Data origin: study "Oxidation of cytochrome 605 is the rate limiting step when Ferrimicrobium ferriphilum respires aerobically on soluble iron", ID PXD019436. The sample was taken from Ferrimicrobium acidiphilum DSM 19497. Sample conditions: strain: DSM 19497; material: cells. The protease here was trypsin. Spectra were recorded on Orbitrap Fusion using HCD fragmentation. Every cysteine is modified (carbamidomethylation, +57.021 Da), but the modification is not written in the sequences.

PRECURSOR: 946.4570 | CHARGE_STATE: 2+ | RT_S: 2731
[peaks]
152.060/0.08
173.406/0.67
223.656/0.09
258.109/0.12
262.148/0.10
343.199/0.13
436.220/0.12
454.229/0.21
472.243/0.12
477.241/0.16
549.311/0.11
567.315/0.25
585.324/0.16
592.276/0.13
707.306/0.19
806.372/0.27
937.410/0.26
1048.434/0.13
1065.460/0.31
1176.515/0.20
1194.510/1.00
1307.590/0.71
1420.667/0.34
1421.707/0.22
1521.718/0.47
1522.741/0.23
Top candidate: EGAITLIEQMVN[Deamidated]DSQSR (near certain)
Calculated monoisotopic mass: 1890.8993 Da; Bond coverage: 12 of 16; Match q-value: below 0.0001; Protein's organism: Ferrimicrobium acidiphilum; Observed mass: 1890.899 Da
Ion assignments: 258.109 (b3), 262.148 (y2), 343.199 (int. GAIT), 454.229 (b5-H2O), 472.243 (b5), 477.241 (y4), 567.315 (b6-H2O), 585.324 (b6), 592.276 (y5), 707.306 (y6), 806.372 (y7), 937.410 (y8), 1048.434 (y9-NH3), 1065.460 (y9), 1176.515 (y10-H2O), 1194.510 (y10), 1307.590 (y11), 1420.667 (y12), 1521.718 (y13)